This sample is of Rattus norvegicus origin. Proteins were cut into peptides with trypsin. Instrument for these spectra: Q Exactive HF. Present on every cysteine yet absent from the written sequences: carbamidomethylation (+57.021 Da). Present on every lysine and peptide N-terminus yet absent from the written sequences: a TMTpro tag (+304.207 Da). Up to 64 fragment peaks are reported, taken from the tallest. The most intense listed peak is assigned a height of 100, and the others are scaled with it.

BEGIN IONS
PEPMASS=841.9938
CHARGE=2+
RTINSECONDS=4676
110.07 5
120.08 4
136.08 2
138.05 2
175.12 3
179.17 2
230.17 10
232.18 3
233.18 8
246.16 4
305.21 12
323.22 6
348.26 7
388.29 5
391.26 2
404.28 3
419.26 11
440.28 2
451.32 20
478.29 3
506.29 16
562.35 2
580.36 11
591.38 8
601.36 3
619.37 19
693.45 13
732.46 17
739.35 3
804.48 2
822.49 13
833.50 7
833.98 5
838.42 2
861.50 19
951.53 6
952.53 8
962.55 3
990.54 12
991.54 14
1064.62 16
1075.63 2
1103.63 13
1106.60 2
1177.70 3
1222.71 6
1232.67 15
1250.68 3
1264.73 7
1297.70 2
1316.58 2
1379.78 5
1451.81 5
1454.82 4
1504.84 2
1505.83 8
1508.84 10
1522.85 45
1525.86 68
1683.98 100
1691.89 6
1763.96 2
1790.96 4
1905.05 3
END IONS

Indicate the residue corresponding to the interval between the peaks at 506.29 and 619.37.
The interval measures 113.08 and matches leucine or isoleucine (L/I), residue mass 113.08.

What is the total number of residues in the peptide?
Residues: 9.

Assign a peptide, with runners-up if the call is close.
NSILEELEK - 99%

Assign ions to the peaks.
tag ion	305.21
a1	391.26
b1	419.26
y1	451.32
a2	478.29
b2	506.29
y2-H2O	562.35
y2	580.36
a3	591.38
b3-H2O	601.36
b3	619.37
y3	693.45
b4	732.46
y4-H2O	804.48
y4	822.49
b5	861.50
y5	951.53
a6	962.55
b6	990.54
b6 iso1	991.54
y6	1064.62
a7	1075.63
b7	1103.63
y7	1177.70
b8	1232.67
y8	1264.73

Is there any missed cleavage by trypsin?
The peptide contains none.

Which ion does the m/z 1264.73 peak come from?
At m/z 1264.73 the ion is y8, which denotes the last 8 residues (SILEELEK), charge 1+.